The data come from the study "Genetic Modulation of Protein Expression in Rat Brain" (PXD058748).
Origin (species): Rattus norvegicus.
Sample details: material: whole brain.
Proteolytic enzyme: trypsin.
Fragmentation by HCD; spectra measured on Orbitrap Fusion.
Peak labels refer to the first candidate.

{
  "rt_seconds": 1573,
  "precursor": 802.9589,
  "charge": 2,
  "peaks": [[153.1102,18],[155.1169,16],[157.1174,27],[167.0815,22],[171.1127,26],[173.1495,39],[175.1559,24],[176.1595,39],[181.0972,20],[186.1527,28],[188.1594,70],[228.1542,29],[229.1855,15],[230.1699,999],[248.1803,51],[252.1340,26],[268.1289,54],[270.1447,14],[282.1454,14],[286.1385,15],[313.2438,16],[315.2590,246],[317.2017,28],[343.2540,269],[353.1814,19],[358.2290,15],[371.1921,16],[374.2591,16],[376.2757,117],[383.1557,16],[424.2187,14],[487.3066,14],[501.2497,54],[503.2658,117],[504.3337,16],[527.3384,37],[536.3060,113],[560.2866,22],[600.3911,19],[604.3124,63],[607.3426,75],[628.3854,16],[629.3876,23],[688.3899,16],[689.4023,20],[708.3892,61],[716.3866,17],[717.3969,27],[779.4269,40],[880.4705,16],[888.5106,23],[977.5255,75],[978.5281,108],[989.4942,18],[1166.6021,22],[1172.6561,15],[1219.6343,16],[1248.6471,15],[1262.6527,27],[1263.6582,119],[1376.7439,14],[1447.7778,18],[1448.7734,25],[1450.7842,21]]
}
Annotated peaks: y1 = 376.2757, y2 = 536.3060, y3 = 607.3426, y4 = 708.3892, y5 = 779.4269, y6 = 880.4705, y7 = 977.5255, y10 = 1262.6527, b1 = 343.2540, b3 = 527.3384, b4 = 628.3854, a1 = 315.2590, a4 = 600.3911, int(PTA-H2O) = 252.1340, int(PST-H2O) = 268.1289, int(PTA) = 270.1447, int(PST) = 286.1385, int(TPTA) = 371.1921, whole tag = 230.1699
Best candidate: [TMT6plex]-LPSTPTATAC[Carbamidomethyl]K[TMT6plex] (99%)
Chemical formula: C64[13C]8H123N15[15N]2O21S
Precursor error: +1.4 ppm
Cleavages seen: 9 of 10
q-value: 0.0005
Source protein: La ribonucleoprotein 4B (Larp4b, A0A8I6AUI4)
Protein's organism: Rattus norvegicus
Precursor neutral mass: 1603.903 Da